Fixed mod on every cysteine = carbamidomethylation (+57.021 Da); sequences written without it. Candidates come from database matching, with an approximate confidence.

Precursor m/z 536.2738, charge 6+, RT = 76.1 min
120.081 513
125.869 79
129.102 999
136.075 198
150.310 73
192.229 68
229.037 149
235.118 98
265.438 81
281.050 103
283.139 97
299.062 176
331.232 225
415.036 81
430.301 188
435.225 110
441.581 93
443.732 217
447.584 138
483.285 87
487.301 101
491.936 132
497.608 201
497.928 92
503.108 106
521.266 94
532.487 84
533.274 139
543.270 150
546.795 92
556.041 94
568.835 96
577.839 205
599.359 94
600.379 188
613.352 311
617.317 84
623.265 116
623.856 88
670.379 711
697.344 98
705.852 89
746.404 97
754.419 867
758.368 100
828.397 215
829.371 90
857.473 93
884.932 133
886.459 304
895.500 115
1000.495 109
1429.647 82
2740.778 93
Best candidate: KLATDKNDPHLCDFIETHYLNEQVKAI
Estimated confidence: tentative
Close rivals: nothing close
Fragment assignments:
120.081	immonium F
136.075	immonium Y
235.118	internal PH
331.232	y3
430.301	y4
443.732	b8++
533.274	p-H2O^6
670.379	y6-NH3
697.344	b12++
828.397	b14++
884.932	b15++
886.459	b8

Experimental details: The sample derives from Homo sapiens. Conditions of this sample: material: frontal cortex; clinical group: Alzheimer's disease. Protein cleavage by Lys-N. Peptides were fragmented with HCD and the spectra were recorded on Orbitrap Eclipse.